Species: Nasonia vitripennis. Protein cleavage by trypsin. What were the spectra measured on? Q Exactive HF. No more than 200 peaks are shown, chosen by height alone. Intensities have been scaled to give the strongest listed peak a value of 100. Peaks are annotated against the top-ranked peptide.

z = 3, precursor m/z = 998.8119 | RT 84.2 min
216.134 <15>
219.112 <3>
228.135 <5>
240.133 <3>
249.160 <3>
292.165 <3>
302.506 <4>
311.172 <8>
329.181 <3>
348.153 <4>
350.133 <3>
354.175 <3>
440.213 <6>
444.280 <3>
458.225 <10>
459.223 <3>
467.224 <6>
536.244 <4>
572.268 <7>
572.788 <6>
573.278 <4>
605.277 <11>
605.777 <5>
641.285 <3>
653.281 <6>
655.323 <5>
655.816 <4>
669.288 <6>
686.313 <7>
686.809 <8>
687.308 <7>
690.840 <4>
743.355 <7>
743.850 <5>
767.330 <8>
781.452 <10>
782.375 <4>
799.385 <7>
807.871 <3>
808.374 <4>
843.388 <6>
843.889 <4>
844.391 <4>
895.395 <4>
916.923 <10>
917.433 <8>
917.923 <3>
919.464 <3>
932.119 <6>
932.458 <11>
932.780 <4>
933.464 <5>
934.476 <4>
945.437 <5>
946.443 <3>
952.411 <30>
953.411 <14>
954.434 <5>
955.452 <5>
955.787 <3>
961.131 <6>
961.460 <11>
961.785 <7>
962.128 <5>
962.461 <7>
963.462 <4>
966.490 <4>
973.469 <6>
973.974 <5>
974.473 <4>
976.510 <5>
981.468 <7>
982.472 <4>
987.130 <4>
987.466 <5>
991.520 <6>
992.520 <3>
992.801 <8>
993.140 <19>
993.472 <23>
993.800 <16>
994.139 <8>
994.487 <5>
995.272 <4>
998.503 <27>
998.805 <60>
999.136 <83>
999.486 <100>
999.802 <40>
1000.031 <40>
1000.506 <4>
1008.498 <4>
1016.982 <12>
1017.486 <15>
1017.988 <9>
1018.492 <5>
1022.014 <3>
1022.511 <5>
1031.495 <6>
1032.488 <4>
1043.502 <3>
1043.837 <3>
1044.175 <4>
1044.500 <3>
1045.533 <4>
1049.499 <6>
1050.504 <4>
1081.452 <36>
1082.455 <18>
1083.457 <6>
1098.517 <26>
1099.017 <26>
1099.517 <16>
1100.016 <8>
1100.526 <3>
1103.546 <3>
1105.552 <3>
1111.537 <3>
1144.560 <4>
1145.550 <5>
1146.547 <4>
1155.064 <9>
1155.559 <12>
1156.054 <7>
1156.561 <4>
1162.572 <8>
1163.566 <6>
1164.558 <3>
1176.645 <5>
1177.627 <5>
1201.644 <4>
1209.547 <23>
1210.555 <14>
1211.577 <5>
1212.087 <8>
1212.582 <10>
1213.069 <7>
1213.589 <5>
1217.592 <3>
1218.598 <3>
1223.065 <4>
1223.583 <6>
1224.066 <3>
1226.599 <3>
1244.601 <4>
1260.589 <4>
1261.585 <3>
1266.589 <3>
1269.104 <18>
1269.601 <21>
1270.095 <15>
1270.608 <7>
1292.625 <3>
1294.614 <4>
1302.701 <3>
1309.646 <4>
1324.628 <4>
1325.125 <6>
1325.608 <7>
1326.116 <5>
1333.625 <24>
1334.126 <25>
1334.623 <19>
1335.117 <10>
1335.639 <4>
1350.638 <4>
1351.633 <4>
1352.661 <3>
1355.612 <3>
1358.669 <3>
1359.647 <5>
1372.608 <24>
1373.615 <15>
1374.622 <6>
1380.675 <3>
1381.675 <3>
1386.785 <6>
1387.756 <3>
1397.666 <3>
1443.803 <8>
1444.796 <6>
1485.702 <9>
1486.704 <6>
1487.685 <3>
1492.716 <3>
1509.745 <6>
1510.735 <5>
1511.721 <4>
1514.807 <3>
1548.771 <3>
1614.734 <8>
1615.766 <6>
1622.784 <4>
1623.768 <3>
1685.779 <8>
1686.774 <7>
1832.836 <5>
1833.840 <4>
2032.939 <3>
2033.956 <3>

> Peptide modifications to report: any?
Yes. Mods: acetylation on the N-terminus.

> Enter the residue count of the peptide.
25 residues in total.

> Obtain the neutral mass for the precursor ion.
Applying (m/z − 1.00728) × 3 yields 2993.414 Da.

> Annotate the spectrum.
* 467.22 = y(3)
* 653.28 = y(5)
* 767.33 = y(6)
* 895.40 = y(7)
* 952.41 = y(8)
* 1081.45 = y(9)
* 1209.55 = y(10)
* 605.28 = y(10)²⁺
* 1372.61 = y(11)
* 686.81 = y(11)²⁺
* 1485.70 = y(12)
* 743.36 = y(12)²⁺
* 1614.73 = y(13)
* 807.87 = y(13)²⁺
* 1685.78 = y(14)
* 843.39 = y(14)²⁺
* 1832.84 = y(15)
* 916.92 = y(15)²⁺
* 973.47 = y(16)²⁺
* 2032.94 = y(17)
* 1016.98 = y(17)²⁺
* 1098.52 = y(18)²⁺
* 1155.06 = y(19)²⁺
* 1269.10 = y(21)²⁺
* 1333.63 = y(22)²⁺
* 1397.67 = y(23)²⁺
* 932.12 = y(23)³⁺
* 961.13 = y(24)³⁺
* 329.18 = b(3)
* 458.23 = b(4)
* 572.27 = b(5)
* 686.31 = b(6)
* 799.39 = b(7)
* 1049.50 = b(9)
* 1162.57 = b(10)
* 1309.65 = b(11)
* 655.32 = b(11)²⁺
* 1380.68 = b(12)
* 690.84 = b(12)²⁺
* 1622.78 = b(14)
* 1022.01 = b(17)²⁺
* 1260.59 = y(21)-NH3²⁺
* 1324.63 = y(22)-H2O²⁺
* 311.17 = b(3)-H2O
* 440.21 = b(4)-H2O
* 669.29 = b(6)-NH3
* 782.38 = b(7)-NH3
* 945.44 = b(8)-NH3
* 1144.56 = b(10)-H2O
* 1145.55 = b(10)-NH3
* 572.79 = b(10)-H2O²⁺
* 573.28 = b(10)-NH3²⁺
* 1292.63 = b(11)-NH3
* 1492.72 = b(13)-NH3
* 1105.55 = b(19)-H2O²⁺
* 992.80 = precursor-H2O³⁺
* 993.14 = precursor-NH3³⁺
* 998.81 = precursor³⁺
* 216.13 = int SK
* 219.11 = int FA
* 228.14 = int NL
* 292.17 = int YK
* 348.15 = int FAE
* 350.13 = int GEY
* 605.78 = y(10)²⁺ M+1
* 687.31 = y(11)²⁺ M+1
* 743.85 = y(12)²⁺ M+1
* 808.37 = y(13)²⁺ M+1
* 843.89 = y(14)²⁺ M+1
* 844.39 = y(14)²⁺ M+2
* 917.43 = y(15)²⁺ M+1
* 932.46 = y(23)³⁺ M+1
* 946.44 = b(8)-NH3 M+1
* 953.41 = y(8) M+1
* 961.46 = y(24)³⁺ M+1
* 973.97 = y(16)²⁺ M+1
* 974.47 = y(16)²⁺ M+2
* 993.47 = precursor-NH3³⁺ M+1
* 993.80 = precursor-NH3³⁺ M+2
* 994.14 = precursor-NH3³⁺ M+3
* 999.14 = precursor³⁺ M+1
* 1017.49 = y(17)²⁺ M+1
* 1017.99 = y(17)²⁺ M+2
* 1018.49 = y(17)²⁺ M+3
* 1022.51 = b(17)²⁺ M+1
* 1050.50 = b(9) M+1
* 1082.46 = y(9) M+1
* 1083.46 = y(9) M+2
* 1099.02 = y(18)²⁺ M+1
* 1099.52 = y(18)²⁺ M+2
* 1100.02 = y(18)²⁺ M+3
* 1146.55 = b(10)-NH3 M+1
* 1155.56 = y(19)²⁺ M+1
* 1156.05 = y(19)²⁺ M+2
* 1156.56 = y(19)²⁺ M+3
* 1163.57 = b(10) M+1
* 1210.56 = y(10) M+1
* 1269.60 = y(21)²⁺ M+1
* 1270.10 = y(21)²⁺ M+2
* 1325.13 = y(22)-H2O²⁺ M+1
* 1334.13 = y(22)²⁺ M+1
* 1334.62 = y(22)²⁺ M+2
* 1335.12 = y(22)²⁺ M+3
* 1373.62 = y(11) M+1
* 1374.62 = y(11) M+2
* 1381.68 = b(12) M+1
* 1486.70 = y(12) M+1
* 1686.77 = y(14) M+1
* 1833.84 = y(15) M+1
* 2033.96 = y(17) M+1

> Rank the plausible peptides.
(ac)-ASKENNLYSLFAELYKEGQNGEYER, probability 99%